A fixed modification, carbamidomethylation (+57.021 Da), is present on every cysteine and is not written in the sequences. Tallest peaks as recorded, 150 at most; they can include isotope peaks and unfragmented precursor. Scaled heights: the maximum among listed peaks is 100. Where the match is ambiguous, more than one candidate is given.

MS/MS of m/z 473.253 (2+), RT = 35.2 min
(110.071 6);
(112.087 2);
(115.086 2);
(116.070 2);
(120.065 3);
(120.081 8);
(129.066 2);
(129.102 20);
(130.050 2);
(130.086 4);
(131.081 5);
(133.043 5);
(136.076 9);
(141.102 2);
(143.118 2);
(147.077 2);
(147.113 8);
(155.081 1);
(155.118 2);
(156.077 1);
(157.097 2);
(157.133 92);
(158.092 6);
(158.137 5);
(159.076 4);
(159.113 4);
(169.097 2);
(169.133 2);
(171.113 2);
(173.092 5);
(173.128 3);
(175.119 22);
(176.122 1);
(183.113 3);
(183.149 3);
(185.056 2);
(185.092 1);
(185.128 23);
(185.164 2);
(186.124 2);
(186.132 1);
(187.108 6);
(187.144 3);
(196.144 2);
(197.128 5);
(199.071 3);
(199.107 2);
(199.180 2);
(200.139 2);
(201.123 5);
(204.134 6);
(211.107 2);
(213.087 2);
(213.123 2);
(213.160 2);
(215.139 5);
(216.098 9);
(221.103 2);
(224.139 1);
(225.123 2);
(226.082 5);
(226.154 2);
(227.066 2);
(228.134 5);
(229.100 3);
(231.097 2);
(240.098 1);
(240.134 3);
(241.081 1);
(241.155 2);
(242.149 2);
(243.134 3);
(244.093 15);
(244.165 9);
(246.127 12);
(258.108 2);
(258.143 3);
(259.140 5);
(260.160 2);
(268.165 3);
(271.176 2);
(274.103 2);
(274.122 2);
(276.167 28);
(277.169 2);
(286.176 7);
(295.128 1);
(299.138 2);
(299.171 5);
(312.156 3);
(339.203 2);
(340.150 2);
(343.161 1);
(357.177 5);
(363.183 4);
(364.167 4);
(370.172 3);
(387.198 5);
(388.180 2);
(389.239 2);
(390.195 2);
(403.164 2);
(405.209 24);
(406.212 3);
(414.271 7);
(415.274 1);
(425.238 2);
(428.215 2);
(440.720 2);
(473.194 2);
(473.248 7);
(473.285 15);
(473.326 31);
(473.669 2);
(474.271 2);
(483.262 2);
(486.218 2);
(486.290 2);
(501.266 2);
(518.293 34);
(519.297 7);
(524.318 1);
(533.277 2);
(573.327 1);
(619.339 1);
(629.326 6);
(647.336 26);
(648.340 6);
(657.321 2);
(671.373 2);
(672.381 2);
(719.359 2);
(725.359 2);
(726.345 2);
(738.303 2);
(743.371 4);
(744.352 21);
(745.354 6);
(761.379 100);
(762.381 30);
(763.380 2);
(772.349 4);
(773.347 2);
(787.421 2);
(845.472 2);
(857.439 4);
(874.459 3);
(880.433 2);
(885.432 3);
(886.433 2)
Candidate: ALNEIETR (high, 99%)
PTMs: none
Elemental formula: C39H68N12O15
Calculated mass: 944.4927 Da
Share of listed intensity explained: 60%
Source protein: Syntaxin-1B (STX1B, P61267)
Protein positions: 190-197
Organism: Bos taurus
Precursor neutral mass: 944.491 Da
Cleavage: one end was not made by the enzyme
Residues whose order the peaks leave open: none
Annotation:
y6 761.379
a2 157.133
y4 518.293
y6 iso1 762.381
y2 276.167
y5 647.336
y3 405.209
b2 185.128
y1 175.119
y6-NH3 744.352
internal NE 244.093
internal NE-CO 216.098
y4 iso1 519.297
y5 iso1 648.340
y6-NH3 iso1 745.354
y5-H2O 629.326
y1-NH3 158.092
internal LN 228.134
a2 iso1 158.137
b3 299.171
internal EI-CO 215.139
internal NE-H2O 226.082
internal LNE 357.177
y3-H2O 387.198
y2-NH3 259.140
y6-H2O 743.371
y7-NH3 857.439
y3 iso1 406.212
internal EI 243.134
y7 874.459
y3-NH3 388.180
imm. R-NH3 112.087
internal EI-H2O 225.123
b4 428.215
internal LN-CO 200.139
internal ET-H2O 213.087
internal NEIE 486.218
y6 iso2 763.380
y2 iso1 277.169
a3 271.176
internal ET 231.097
y4-NH3 501.266
b2 iso1 186.132
y1 iso1 176.122

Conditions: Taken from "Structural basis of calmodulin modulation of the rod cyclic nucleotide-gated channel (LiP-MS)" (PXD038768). Biological source: Bos taurus. Rod outer segments in LiP buffer, calmodulin titration, 5 min proteinase K or water, boiled, deoxycholate, TCEP/iodoacetamide, trypsin/Lys-C, C18 cleanup; Easy-nLC 1200 C18 120 min gradient, Orbitrap Exploris 480, 41-window DIA; pooled DDA for library. Proteolysis: trypsin. How were the spectra acquired? On Orbitrap Exploris 480, using HCD.